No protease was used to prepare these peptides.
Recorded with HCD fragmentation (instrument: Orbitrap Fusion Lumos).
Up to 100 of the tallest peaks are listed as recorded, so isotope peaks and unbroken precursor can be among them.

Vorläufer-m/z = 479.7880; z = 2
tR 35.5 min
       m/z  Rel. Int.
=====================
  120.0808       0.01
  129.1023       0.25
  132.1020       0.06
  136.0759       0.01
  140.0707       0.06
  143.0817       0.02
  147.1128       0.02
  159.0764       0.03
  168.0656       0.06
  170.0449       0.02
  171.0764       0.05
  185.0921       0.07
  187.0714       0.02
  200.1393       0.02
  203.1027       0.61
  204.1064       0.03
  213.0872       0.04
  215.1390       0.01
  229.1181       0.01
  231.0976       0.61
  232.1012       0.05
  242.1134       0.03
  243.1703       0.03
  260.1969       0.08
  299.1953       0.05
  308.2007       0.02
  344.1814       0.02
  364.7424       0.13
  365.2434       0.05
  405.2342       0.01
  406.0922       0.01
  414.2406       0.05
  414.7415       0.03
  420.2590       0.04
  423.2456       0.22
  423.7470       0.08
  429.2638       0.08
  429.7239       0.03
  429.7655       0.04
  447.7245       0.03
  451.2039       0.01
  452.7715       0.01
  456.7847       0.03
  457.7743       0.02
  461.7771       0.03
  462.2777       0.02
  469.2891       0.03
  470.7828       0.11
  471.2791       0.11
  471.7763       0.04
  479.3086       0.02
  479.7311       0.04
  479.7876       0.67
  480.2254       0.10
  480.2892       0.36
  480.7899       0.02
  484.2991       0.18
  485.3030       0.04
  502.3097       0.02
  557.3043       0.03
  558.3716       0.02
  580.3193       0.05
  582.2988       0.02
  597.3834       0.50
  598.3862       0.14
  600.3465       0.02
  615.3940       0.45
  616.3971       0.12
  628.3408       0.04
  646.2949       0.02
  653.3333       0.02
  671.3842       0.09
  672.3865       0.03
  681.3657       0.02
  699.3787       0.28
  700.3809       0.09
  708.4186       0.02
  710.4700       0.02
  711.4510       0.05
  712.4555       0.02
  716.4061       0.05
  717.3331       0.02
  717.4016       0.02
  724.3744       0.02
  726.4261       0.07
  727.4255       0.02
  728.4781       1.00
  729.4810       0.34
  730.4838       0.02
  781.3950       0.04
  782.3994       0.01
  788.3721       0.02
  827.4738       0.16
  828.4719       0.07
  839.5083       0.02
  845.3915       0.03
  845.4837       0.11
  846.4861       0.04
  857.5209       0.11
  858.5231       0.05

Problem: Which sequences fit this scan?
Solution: TELGRAAKL (99%)

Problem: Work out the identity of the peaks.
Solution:
- y7, 728.48
- p^2+, 479.79
- b2, 231.10
- a2, 203.10
- y6, 615.39
- p^2+ 13C, 480.29
- y7 13C, 729.48
- b7, 699.38
- b8, 827.47
- y7^2+, 364.74
- y6 13C, 616.40
- p-17^2+, 471.28
- y8, 857.52
- p-18^2+, 470.78
- a7, 671.38
- b7 13C, 700.38
- y8^2+, 429.26
- y2, 260.20
- b8 13C, 828.47
- y1, 132.10
- y8 13C, 858.52
- y7-17, 711.45
- b8^2+, 414.24
- y7^2+ 13C, 365.24
- b2 13C, 232.10
- b6, 628.34
- y8-18^2+, 420.26
- y8^2+ 13C, 429.77
- b2-18, 213.09
- p-17^2+ 13C, 471.78
- a7 13C, 672.39
- a2 13C, 204.11
- b5, 557.30
- b8^2+ 13C, 414.74
- y2-17, 243.17
- b3, 344.18
- b7-18, 681.37
- y8-18, 839.51
- p^2+ 13C2, 480.79
- internal AA, 143.08
- y6^2+, 308.20
- y7 13C2, 730.48
- y7-17 13C, 712.46
- internal AK, 200.14
- a6, 600.35
- y5, 558.37
- b8-18^2+, 405.23

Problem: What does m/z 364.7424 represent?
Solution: The ion y7^2+ accounts for m/z 364.7424: the last 7 residues (LGRAAKL), charge 2+.

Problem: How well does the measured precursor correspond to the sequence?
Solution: The calculated value is m/z 479.7876, and the resulting error is +0.7 ppm.